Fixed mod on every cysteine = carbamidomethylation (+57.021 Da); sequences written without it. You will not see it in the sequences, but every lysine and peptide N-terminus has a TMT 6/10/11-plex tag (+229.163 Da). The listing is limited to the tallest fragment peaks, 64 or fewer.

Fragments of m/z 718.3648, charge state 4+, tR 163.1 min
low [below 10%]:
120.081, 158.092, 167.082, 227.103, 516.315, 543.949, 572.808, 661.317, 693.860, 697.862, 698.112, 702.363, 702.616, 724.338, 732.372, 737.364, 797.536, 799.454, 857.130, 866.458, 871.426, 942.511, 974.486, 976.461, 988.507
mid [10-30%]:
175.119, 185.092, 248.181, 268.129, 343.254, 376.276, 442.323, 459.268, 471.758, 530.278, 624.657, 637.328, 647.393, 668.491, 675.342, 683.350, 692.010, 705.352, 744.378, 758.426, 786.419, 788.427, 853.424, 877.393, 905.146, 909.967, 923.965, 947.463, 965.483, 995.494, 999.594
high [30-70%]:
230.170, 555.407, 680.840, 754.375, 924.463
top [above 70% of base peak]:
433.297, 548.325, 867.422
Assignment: GNEMSEVLRDFPELTM[Oxidation]EVDGK
Confidence: 99%
Mods: oxidation on M16
Molecular formula: C117[13C]8H202N28[15N]2O42S2
Calculated monoisotopic mass: 2869.4243 Da
Cleavages seen: 13 of 20
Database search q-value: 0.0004
Organism: Homo sapiens
Neutral mass: 2869.430 Da
Residues whose order the peaks leave open: G1-E3, S5-E6, L8-D10, P12-E13, M16-E17
Identified fragments:
  376.276 y1
  433.297 y2
  548.325 y3
  647.393 y4
  530.278 b3
  661.317 b4
  877.393 b6
  976.461 b7
  680.840 b10^2
  754.375 b11^2
  867.422 b13^2
  923.965 b14^2
  974.486 b15^2
  758.426 y5-18
  965.483 b15-18^2
  702.363 precursor-64^4
  227.103 int PE
  120.081 imm F
  230.170 cleaved tag
  702.616 precursor-64^4+i
  924.463 b14^2+i

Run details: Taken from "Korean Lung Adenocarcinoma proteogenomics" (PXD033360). The biological source of the sample is Homo sapiens. The sample: material: lung tissue; clinical group: never-smoker lung adenocarcinoma without EGFR or ALK alteration; extract: tryptic peptides, high-pH reversed-phase fraction, global proteome; fraction: 8. Proteolysis was carried out with trypsin. Instrument: Q Exactive, HCD.